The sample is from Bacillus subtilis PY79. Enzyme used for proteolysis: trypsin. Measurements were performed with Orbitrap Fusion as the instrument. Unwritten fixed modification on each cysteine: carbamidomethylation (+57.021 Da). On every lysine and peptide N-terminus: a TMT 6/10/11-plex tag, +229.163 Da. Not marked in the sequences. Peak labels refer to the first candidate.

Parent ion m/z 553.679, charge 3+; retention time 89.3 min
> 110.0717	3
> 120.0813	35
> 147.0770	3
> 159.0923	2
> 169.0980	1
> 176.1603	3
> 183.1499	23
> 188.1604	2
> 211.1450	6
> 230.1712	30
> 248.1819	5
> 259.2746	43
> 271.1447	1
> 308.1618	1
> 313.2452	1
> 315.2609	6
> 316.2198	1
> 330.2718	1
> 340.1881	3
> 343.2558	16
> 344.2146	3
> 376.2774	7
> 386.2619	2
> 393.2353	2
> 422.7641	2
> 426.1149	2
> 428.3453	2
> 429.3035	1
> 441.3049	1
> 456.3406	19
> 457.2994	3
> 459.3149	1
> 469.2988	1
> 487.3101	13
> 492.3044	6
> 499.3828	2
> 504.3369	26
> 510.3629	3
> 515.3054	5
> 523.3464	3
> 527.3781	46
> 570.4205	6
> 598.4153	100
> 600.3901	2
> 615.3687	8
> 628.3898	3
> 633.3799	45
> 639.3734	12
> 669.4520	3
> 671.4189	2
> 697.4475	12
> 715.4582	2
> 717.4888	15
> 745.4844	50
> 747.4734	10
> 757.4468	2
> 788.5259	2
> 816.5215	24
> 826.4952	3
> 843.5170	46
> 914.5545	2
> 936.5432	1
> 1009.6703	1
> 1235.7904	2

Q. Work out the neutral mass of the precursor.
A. Taking the proton mass 1.00728 off the m/z and then multiplying by 3 gives 1658.015 Da.

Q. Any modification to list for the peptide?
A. No, none to report.

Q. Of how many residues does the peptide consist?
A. It has 11 residues.

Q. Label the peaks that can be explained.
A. 120.0813 -> Imm-F, 147.0770 -> y_1, 169.0980 -> internal AP, 183.1499 -> internal PI-CO, 211.1450 -> internal PI, 230.1712 -> tag ion, 315.2609 -> a_1, 340.1881 -> internal PIE, 343.2558 -> b_1, 428.3453 -> a_2, 456.3406 -> b_2, 487.3101 -> y_2-NH3, 499.3828 -> a_3, 504.3369 -> y_2, 527.3781 -> b_3, 570.4205 -> a_4, 598.4153 -> b_4, 600.3901 -> internal IEK, 615.3687 -> y_3-H2O, 633.3799 -> y_3, 697.4475 -> internal PIEK, 717.4888 -> a_5, 745.4844 -> b_5, 788.5259 -> a_6, 816.5215 -> b_6, 826.4952 -> y_5-NH3, 843.5170 -> y_5, 914.5545 -> y_6

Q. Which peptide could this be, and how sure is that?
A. LLAAFAPIEKQ (99%)

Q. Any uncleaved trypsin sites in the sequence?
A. Number missed: 1, directly after K10.

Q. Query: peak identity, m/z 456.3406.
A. m/z 456.3406: b_2, the first 2 residues (LL), charge 1+.

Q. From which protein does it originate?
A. ATP-dependent DNA helicase PcrA (pcrA, O34580), residues 729 to 739.

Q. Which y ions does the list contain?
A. y1, y2, y3, y5 and y6.